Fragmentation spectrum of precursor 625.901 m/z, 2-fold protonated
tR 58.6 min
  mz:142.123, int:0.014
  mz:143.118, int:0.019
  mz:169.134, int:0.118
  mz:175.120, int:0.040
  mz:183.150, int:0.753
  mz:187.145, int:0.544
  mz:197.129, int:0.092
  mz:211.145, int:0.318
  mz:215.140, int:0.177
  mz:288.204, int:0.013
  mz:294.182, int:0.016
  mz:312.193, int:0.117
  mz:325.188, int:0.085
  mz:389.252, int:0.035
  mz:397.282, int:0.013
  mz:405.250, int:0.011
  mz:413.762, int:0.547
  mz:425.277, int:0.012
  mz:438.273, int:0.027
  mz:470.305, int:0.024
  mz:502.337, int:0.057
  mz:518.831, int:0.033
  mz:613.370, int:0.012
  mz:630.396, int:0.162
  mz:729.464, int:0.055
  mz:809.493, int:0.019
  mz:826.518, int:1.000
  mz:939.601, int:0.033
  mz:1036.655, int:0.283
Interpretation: TLPIPVQITLR
Confidence: firm
Chemical formula: C58H103N15O15; Matched intensity: 97%; Stretches of unproven order: T1-L2
Labelled peaks: 826.518 [y_7]; 183.150 [int LP-CO]; 413.762 [y_7^2]; 187.145 [a_2]; 211.145 [int LP]; 1036.655 [y_9]; 215.140 [b_2]; 630.396 [y_5]; 312.193 [b_3]; 197.129 [b_2-H2O]; 325.188 [int PVQ]; 502.337 [y_4]; 729.464 [y_6]; 175.120 [y_1]; 389.252 [y_3]; 518.831 [y_9^2]; 939.601 [y_8]; 438.273 [int IPVQ]; 470.305 [y_8^2]; 809.493 [y_7-NH3]; 294.182 [b_3-H2O]; 288.204 [y_2]; 397.282 [a_4]; 425.277 [b_4]; 613.370 [y_5-NH3]; 405.250 [y_7-NH3^2]

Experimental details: Organism(s): Homo sapiens. Proteins were cut into peptides with trypsin. Ion dissociation was performed by HCD.